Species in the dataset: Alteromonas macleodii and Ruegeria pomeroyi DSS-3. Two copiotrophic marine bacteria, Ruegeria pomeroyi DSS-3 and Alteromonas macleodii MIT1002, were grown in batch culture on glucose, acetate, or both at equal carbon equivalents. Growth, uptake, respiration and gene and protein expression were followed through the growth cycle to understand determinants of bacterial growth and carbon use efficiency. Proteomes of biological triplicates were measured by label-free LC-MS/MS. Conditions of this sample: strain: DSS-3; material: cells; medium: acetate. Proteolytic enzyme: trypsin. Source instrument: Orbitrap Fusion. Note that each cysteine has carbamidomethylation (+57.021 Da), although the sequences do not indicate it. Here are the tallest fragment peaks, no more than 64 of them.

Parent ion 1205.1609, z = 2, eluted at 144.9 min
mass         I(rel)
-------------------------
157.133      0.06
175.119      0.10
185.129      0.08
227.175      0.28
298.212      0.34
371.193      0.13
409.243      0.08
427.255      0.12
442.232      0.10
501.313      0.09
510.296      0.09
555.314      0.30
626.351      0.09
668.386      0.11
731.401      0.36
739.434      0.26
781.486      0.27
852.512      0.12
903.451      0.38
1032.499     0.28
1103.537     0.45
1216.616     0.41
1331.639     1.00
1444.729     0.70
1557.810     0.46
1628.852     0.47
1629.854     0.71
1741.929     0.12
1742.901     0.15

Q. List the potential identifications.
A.
* LLALEQLALIDIAEGDTEAALAR	0.99

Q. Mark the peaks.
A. 157.133 -> internal-LA-CO, 175.119 -> y1+, 185.129 -> internal-LA, 227.175 -> b2+, 298.212 -> b3+, 371.193 -> internal-LEQ, 427.255 -> internal-LALE, 442.232 -> internal-ALEQ, 501.313 -> y5+, 731.401 -> y7+, 781.486 -> b7+, 852.512 -> b8+, 903.451 -> y9+, 1032.499 -> y10+, 1103.537 -> y11+, 1216.616 -> y12+, 1331.639 -> y13+, 1444.729 -> y14+, 1557.810 -> y15+, 1628.852 -> y16+, 1629.854 -> y16+ 13C, 1741.929 -> y17+

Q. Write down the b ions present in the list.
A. b2, b3, b7 and b8.

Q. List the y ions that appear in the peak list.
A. y1, y5, y7, y9, y10, y11, y12, y13, y14, y15, y16 and y17.

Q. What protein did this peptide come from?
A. Tetratricopeptide repeat-like domain-containing protein (SPO2330, Q5LR02, Ruegeria pomeroyi), residues 199 to 221.

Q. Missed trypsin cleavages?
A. The peptide contains none.